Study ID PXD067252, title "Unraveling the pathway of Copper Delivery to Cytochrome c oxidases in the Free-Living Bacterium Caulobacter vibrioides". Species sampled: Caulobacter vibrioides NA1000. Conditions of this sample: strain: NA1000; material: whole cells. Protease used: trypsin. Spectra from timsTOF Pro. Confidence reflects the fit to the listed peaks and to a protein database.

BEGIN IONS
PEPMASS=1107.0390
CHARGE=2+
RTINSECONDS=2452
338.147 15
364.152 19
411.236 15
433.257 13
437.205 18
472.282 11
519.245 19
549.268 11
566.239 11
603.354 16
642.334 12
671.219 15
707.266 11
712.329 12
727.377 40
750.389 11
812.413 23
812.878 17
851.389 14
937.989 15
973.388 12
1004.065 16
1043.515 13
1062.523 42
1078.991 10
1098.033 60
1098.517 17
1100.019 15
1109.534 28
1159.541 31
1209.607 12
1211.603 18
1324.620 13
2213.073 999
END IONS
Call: ESFLLHYNFPPYSVGETGR
ID confidence: fairly high, 90%
PTMs: none | Elemental formula: C103H145N25O30 | Error: +2.0 ppm | Matched intensity: 76% | Backbone bonds with an ion: 5 of 18 | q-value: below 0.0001 | Observed mass: 2212.063 Da
Assigned peaks: 2213.073 [precursor] | 1098.033 [precursor-H2O²⁺] | 1062.523 [y10] | 727.377 [b6] | 519.245 [y5] | 364.152 [b3] | 1098.517 [precursor-NH3²⁺] | 851.389 [y8-NH3] | 1209.607 [y11]